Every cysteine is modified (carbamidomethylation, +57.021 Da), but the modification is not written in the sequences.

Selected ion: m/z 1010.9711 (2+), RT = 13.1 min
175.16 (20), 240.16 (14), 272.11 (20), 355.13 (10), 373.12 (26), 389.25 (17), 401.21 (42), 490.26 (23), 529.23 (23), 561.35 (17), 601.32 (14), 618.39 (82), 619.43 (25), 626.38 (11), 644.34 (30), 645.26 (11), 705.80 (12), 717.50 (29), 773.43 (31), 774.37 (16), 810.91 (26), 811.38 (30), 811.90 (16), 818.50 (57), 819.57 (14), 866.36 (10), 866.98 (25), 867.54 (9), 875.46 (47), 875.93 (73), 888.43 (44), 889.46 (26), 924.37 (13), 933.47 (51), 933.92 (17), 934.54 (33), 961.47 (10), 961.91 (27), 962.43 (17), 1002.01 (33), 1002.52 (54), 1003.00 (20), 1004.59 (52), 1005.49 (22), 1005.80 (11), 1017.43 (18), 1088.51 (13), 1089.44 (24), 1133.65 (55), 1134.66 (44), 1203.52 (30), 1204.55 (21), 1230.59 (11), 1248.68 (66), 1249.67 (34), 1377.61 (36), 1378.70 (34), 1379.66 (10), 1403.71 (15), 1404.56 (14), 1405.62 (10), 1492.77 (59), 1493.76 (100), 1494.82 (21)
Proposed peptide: VGDEKDEDEADTVGATTLR
Estimated confidence: very strong, 99%
Formula: C81H133N23O37 | Matched intensity: 68% | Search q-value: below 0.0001 | Neutral mass: 2019.928 Da | Residues whose order the peaks leave open: G2-D3, T17-L18
Annotated peaks:
175.16 20 y1
240.16 14 ?
272.11 20 b3
355.13 10 ?
373.12 26 ?
389.25 17 y3
401.21 42 b4
490.26 23 y4
529.23 23 b5
561.35 17 y5
601.32 14 y6-NH3
618.39 82 y6
619.43 25 y6 isotope
626.38 11 b6-H2O
644.34 30 b6
645.26 11 b6 isotope
705.80 12 ?
717.50 29 y7
773.43 31 b7
774.37 16 b7 isotope
810.91 26 ?
811.38 30 y15²⁺
811.90 16 ?
818.50 57 y8
819.57 14 y8 isotope
866.36 10 ?
866.98 25 ?
867.54 9 ?
875.46 47 y16²⁺
875.93 73 ?
888.43 44 b8
889.46 26 b8 isotope
924.37 13 ?
933.47 51 y9
933.92 17 ?
934.54 33 ?
961.47 10 y18²⁺
961.91 27 ?
962.43 17 ?
1002.01 33 prec-H2O²⁺
1002.52 54 ?
1003.00 20 ?
1004.59 52 y10
1005.49 22 y10 isotope
1005.80 11 ?
1017.43 18 b9
1088.51 13 b10
1089.44 24 ?
1133.65 55 y11
1134.66 44 y11 isotope
1203.52 30 b11
1204.55 21 b11 isotope
1230.59 11 y12-H2O
1248.68 66 y12
1249.67 34 y12 isotope
1377.61 36 y13
1378.70 34 y13 isotope
1379.66 10 ?
1403.71 15 b13
1404.56 14 b13 isotope
1405.62 10 ?
1492.77 59 y14
1493.76 100 ?
1494.82 21 ?

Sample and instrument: The origin of the sample is Nitrosopumilus maritimus SCM1. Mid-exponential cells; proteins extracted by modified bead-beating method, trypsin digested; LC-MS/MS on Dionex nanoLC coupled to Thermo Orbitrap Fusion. Recorded for this sample: strain: SCM1; material: whole cells; medium: trace metal clean medium with 1 mM ammonia. The protease here was trypsin. Spectra were acquired on Orbitrap Fusion. Fragment tolerance: 0.5 m/z.